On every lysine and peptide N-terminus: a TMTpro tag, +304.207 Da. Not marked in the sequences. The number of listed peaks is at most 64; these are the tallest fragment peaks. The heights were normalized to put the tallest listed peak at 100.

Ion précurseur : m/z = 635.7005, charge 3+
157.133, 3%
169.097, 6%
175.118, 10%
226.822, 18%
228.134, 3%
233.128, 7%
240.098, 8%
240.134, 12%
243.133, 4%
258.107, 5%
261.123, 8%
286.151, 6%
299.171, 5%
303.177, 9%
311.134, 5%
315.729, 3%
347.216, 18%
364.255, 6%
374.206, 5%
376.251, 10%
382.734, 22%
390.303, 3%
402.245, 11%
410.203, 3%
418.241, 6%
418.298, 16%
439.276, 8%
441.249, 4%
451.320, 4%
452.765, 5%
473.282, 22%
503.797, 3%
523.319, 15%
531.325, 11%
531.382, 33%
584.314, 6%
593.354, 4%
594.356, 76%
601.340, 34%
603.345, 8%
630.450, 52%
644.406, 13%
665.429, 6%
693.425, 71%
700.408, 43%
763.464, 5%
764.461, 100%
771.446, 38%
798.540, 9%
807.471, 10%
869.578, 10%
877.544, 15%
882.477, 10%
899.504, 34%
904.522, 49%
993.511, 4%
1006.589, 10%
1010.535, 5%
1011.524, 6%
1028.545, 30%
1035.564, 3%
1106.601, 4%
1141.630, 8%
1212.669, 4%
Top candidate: AFAVAIEQAVQAVQR [very high, 99%]
PTMs: only the fixed ones
Molecular formula: C79[13C]7H142N22[15N]2O24
Monoisotopic mass: 1904.0804 Da
Precursor mass error: -0.4 ppm
Share of listed intensity explained: 61%
Backbone bonds with an ion: 14 of 14
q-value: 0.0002
Measured neutral mass: 1904.080 Da
Fragment matches: 175.118 -> y(1) | 228.134 -> int VQ | 240.098 -> int EQ-H2O | 243.133 -> int IE | 258.107 -> int EQ | 286.151 -> y(2)-NH3 | 299.171 -> int QAV | 303.177 -> y(2) | 376.251 -> b(1) | 402.245 -> y(3) | 473.282 -> y(4) | 523.319 -> b(2) | 584.314 -> y(5)-NH3 | 594.356 -> b(3) | 601.340 -> y(5) | 665.429 -> a(4) | 693.425 -> b(4) | 700.408 -> y(6) | 764.461 -> b(5) | 771.446 -> y(7) | 877.544 -> b(6) | 882.477 -> y(8)-NH3 | 899.504 -> y(8) | 1006.589 -> b(7) | 1010.535 -> y(9)-H2O | 1011.524 -> y(9)-NH3 | 1028.545 -> y(9) | 1141.630 -> y(10) | 1212.669 -> y(11)

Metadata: The protease used was trypsin. Measurements were performed with Orbitrap Fusion Lumos as the instrument.